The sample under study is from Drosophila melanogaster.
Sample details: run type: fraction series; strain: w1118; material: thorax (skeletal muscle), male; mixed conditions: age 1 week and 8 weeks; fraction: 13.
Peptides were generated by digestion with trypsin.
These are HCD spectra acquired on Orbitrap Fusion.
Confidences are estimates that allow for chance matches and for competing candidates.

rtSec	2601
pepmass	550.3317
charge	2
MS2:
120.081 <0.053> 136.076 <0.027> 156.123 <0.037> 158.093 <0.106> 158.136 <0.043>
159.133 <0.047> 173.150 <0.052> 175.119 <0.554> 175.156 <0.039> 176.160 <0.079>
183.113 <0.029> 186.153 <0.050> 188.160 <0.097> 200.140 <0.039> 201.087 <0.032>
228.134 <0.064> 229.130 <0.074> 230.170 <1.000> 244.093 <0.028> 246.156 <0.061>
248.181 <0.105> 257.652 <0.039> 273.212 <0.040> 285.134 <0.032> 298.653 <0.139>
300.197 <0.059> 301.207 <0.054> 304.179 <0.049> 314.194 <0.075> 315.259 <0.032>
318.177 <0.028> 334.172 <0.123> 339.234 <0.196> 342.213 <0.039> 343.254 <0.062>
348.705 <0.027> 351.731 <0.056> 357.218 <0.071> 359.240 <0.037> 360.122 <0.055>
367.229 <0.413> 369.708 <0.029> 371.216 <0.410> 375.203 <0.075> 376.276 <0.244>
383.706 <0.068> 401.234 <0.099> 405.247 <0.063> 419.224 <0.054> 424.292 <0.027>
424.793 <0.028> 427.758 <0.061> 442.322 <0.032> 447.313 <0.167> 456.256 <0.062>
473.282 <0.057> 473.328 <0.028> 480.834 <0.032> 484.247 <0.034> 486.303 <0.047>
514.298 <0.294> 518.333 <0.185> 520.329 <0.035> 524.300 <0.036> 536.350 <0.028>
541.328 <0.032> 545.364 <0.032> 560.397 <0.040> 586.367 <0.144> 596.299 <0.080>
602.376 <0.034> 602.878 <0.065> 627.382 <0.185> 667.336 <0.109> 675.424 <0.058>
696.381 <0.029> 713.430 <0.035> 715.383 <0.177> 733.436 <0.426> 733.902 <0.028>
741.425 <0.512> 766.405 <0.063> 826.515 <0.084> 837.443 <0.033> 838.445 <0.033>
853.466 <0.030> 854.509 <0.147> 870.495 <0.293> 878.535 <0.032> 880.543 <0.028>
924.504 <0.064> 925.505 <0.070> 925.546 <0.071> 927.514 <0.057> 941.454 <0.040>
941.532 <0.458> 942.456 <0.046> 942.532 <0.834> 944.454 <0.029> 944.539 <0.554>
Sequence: [TMT6plex]-HFLNLAR (99%)
PTMs: a TMT 6/10/11-plex tag on the N-terminus | Formula: C48[13C]4H83N14[15N]O11 | Theoretical neutral mass: 1098.6501 Da | Bond coverage: 6 of 6 | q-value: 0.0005 | Protein match: 26S proteasome non-ATPase regulatory subunit 2 (Rpn1, Q9VW54) | Position in protein: 325-331 | Residues the ladder does not order: none
Ions assigned: y1 = 175.12 | y2 = 246.16 | y3 = 359.24 | y4 = 473.28 | y5 = 586.37 | y6 = 733.44 | b1 = 367.23 | b2 = 514.30 | b3 = 627.38 | b4 = 741.43 | b4++ = 371.22 | b5 = 854.51 | b5++ = 427.76 | b6 = 925.55 | y1-NH3 = 158.09 | y2-NH3 = 229.13 | y3-NH3 = 342.21 | y4-NH3 = 456.26 | a1 = 339.23 | a2 = 486.30 | a4 = 713.43 | a5 = 826.52 | parent-H2O++ = 541.33 | int(FLN) = 375.20 | imm(F) = 120.08 | cleaved tag = 230.17